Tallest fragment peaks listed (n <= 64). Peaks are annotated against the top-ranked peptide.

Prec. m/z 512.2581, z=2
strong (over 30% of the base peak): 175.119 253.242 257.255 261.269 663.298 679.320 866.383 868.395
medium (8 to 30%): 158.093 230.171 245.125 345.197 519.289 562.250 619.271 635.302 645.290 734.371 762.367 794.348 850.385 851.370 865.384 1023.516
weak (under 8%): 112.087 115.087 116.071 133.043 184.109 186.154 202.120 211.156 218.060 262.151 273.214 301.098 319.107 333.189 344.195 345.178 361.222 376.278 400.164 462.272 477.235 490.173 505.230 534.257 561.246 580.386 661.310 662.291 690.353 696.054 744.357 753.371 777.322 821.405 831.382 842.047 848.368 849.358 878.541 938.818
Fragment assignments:
* 112.087 = Imm-R-NH3
* 133.043 = Imm-C(cam)
* 158.093 = y1-NH3
* 175.119 = y1
* 230.171 = whole tag
* 245.125 = y2-NH3
* 262.151 = y2
* 301.098 = C[+57.0215]GT-H2O internal
* 319.107 = C[+57.0215]GT internal
* 344.195 = y3-NH3
* 345.178 = GTVS internal
* 345.197 = b1
* 361.222 = y3
* 462.272 = y4
* 477.235 = a2
* 505.230 = b2
* 519.289 = y5
* 534.257 = a3
* 562.250 = b3
* 635.302 = a4
* 645.290 = b4-H2O
* 661.310 = y6-H2O
* 662.291 = y6-NH3
* 663.298 = b4
* 679.320 = y6
* 734.371 = a5
* 744.357 = b5-H2O
* 762.367 = b5
* 831.382 = b6-H2O
* 1023.516 = precursor
Matches:
1. [+229.1629]-DC[+57.0215]GTVSR, very strong
Elemental formula: C37[13C]4H71N12[15N]O15S
Calculated monoisotopic mass: 1022.5018 Da
Error: -0.1 ppm
Explained intensity: 44%
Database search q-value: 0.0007
Precursor neutral mass: 1022.502 Da

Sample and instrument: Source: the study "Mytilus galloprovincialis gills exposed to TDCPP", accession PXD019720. Species: Mytilus galloprovincialis. The peptides come from proteins digested with trypsin. Source instrument: LTQ Orbitrap Elite.